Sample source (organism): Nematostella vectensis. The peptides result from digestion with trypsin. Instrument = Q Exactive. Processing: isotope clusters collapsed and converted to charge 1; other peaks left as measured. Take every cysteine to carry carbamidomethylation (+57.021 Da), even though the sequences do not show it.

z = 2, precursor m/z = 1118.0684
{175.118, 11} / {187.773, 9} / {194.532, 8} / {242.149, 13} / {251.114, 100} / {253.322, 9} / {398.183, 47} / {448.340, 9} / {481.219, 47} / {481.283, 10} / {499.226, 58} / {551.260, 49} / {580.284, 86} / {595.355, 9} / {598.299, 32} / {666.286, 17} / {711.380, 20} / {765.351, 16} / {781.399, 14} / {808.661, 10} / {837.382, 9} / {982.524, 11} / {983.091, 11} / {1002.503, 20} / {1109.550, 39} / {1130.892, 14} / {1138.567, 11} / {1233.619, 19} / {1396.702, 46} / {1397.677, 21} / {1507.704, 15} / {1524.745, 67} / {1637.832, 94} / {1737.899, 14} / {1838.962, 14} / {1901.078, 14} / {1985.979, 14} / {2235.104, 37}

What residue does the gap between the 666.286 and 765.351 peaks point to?
The match is valine (V): gap 99.065, residue mass 99.068.

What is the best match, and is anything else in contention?
(+42.01)-AHFTVIQYLQQVVDAMSSR (confidence 0.99)

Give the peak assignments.
y1 175.118, int IQ 242.149, b2 251.114, b3 398.183, b4-H2O 481.219, b4 499.226, y5 551.260, b5-H2O 580.284, b5 598.299, y6 666.286, b6 711.380, y7 765.351, b8 1002.503, p-NH3++ 1109.550, y11 1233.619, y12 1396.702, y13-NH3 1507.704, y13 1524.745, y14 1637.832, b15-H2O 1737.899